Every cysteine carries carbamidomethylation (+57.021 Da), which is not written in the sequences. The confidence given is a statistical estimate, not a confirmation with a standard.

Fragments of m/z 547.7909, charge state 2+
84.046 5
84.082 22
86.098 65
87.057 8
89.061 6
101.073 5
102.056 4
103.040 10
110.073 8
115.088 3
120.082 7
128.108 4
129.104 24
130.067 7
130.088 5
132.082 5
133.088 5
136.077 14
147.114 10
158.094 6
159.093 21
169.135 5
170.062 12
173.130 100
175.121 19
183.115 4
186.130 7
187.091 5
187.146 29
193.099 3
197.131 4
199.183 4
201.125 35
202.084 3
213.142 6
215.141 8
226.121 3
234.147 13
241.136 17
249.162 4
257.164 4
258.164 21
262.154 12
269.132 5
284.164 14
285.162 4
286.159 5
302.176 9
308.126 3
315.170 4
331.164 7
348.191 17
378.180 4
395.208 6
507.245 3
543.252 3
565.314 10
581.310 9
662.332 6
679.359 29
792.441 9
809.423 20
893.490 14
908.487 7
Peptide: SLTINGIGYR isolated at M+1, 90%
Modifications: none; Chemical formula: C48H80N14O15; Calculated monoisotopic mass: 1092.5928 Da; Bond coverage: 6 of 9; Measured neutral mass: 1093.567 Da (M+1 peak); Residues whose order the peaks leave open: S1-L2, G6-I7, G8-Y9
What each peak is: 173.130 a2+, 86.098 immonium L/I, 201.125 b2+, 679.359 y6+, 187.146 internal-LT-CO, 175.121 y1+, 893.490 y8+, 284.164 b3-H2O+, 136.077 immonium Y, 565.314 y5+, 302.176 b3+, 792.441 y7+, 215.141 internal-LT, 87.057 immonium N, 395.208 y3+, 662.332 y6-NH3+, 158.094 y1-NH3+, 197.131 internal-LT-H2O, 183.115 b2-H2O+, 285.162 internal-ING, 378.180 y3-NH3+

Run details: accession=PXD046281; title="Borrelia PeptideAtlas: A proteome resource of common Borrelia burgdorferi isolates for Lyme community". Organism(s): Borreliella burgdorferi. Sample conditions: strain: B31; time: stationary phase; method: Q Exactive.